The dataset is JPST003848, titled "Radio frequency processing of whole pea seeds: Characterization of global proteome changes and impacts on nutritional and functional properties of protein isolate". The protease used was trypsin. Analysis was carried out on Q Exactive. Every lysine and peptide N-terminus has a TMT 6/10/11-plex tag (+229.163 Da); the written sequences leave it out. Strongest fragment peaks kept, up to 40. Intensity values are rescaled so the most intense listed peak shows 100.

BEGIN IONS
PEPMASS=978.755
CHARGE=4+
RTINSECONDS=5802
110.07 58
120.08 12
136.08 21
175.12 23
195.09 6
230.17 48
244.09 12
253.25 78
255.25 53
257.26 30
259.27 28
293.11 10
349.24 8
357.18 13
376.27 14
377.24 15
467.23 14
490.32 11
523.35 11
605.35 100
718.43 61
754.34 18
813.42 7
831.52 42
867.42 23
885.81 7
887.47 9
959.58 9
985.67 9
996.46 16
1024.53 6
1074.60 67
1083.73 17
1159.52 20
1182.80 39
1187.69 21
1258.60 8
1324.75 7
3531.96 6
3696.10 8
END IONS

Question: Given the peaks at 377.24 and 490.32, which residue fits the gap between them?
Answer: The peaks are 113.08 apart, matching leucine or isoleucine (L/I) with residue mass 113.08.

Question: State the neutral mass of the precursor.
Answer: Using (m/z − 1.00728) × 4, the mass is 3910.991 Da.

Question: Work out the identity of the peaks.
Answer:
110.07 → immonium H
120.08 → immonium F
136.08 → immonium Y
175.12 → y1
195.09 → int(HG)
230.17 → intact tag
244.09 → int(QD)
293.11 → int(YE)
349.24 → a1
357.18 → int(LQD)
377.24 → b1
467.23 → y3
490.32 → b2
605.35 → b3
718.43 → b4
754.34 → y6
813.42 → b12 2+
831.52 → b5
867.42 → y7
959.58 → b6
996.46 → y8
1074.60 → b7
1159.52 → y9
1187.69 → b8
1258.60 → y10
1324.75 → b9

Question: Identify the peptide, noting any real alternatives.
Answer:
* FLDILQDLHGEDLKDSVQEVYELSAEYER | 99%

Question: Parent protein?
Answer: Phosphoenolpyruvate carboxylase (P51062, Pisum sativum), residues 40 to 68 (shared; other genes: 1).